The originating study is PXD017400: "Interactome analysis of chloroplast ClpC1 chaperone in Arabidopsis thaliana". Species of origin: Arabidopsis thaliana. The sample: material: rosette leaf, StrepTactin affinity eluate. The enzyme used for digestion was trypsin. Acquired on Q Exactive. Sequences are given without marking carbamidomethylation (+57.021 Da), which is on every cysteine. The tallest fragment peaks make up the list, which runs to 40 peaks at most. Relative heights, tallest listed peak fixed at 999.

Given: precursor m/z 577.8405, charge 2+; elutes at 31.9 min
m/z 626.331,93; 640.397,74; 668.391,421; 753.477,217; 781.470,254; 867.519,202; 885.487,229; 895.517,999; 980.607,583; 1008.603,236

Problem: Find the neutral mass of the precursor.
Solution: The neutral mass is 1153.666 Da, from (m/z − 1.00728) × 2.

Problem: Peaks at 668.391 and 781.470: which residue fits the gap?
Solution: A gap of 113.079 fits leucine or isoleucine (L/I), residue mass 113.084.

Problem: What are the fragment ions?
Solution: 885.49 = y8, 668.39 = b6, 781.47 = b7 +I, 895.52 = b8 +N, 1008.60 = b9 +L, 640.40 = a6, 753.48 = a7, 867.52 = a8, 980.61 = a9, 626.33 = PPGFIN internal

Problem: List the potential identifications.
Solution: IRPPGFINLQ [99%]